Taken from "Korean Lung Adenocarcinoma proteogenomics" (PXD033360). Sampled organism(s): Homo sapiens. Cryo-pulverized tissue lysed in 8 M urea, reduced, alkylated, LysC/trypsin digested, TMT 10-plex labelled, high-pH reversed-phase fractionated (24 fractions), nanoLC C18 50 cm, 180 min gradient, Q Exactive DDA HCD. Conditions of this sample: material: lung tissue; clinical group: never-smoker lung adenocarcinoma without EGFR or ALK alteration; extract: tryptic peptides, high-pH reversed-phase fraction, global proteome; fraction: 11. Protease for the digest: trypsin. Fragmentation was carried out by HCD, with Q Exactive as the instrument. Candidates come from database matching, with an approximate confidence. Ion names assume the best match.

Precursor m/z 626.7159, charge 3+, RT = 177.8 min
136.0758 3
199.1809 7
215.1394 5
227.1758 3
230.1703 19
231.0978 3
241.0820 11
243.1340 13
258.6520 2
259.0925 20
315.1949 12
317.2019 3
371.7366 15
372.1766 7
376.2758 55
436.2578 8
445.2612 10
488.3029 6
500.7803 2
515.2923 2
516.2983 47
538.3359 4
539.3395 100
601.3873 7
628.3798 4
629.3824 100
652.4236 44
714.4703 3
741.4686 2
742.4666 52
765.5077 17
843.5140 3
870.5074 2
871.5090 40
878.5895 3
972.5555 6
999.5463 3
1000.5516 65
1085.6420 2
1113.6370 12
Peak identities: 136.0758 (imm(Y)), 199.1809 (int. LI-CO), 215.1394 (int. IE-CO), 227.1758 (int. LI), 230.1703 (tag ion), 231.0978 (int. EE-CO), 241.0820 (int. EE-H2O), 243.1340 (int. IE), 259.0925 (int. EE), 317.2019 (b1), 372.1766 (int. IEE), 376.2758 (y1), 445.2612 (b2), 488.3029 (a3), 516.2983 (b3), 539.3395 (y2), 601.3873 (a4), 629.3824 (b4), 652.4236 (y3), 714.4703 (a5), 742.4666 (b5), 765.5077 (y4), 843.5140 (a6), 871.5090 (b6), 878.5895 (y5), 972.5555 (a7), 1000.5516 (b7), 1085.6420 (a8), 1113.6370 (b8)
Rank 1: (+229.16)-SQALIEELLLYK(+229.16) (confidence 99%)
Modified residues: a TMT 6/10/11-plex tag on the N-terminus and a TMT 6/10/11-plex tag on K12
Precursor error: -1.1 ppm
Explained intensity: 92%
Bond coverage: 11 of 11
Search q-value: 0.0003
Source protein: Regulation of nuclear pre-mRNA domain-containing protein 2 (RPRD2, Q5VT52)
Protein's organism: Homo sapiens
Observed mass: 1877.126 Da
Order not fixed by the main ion series: none